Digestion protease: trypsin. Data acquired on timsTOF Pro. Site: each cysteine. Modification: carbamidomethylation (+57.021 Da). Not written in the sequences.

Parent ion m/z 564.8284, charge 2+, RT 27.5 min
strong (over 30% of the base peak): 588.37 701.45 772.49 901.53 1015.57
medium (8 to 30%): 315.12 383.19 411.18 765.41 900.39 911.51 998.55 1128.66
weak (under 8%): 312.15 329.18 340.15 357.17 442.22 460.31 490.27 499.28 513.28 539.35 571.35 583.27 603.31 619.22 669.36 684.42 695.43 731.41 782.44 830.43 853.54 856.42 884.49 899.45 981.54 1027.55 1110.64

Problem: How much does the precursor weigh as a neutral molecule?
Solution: The expression (m/z − 1.00728) × 2 evaluates to 1127.642 Da.

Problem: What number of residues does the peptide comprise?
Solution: Residue count: 10.

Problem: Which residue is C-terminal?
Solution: K = lysine.

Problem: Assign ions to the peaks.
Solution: 315.12 internal NEA, 329.18 a_3, 340.15 b_3-17, 357.17 b_3, 411.18 b_4-17, 460.31 y_4, 499.28 y_9-18^2, 571.35 y_5-17, 588.37 y_5, 669.36 b_6, 684.42 y_6-17, 701.45 y_6, 765.41 b_7-17, 772.49 y_7, 782.44 b_7, 884.49 y_8-17, 901.53 y_8, 998.55 y_9-17, 1015.57 y_9, 1128.66 p

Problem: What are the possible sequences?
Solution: LNEAIQILSK, probability 0.99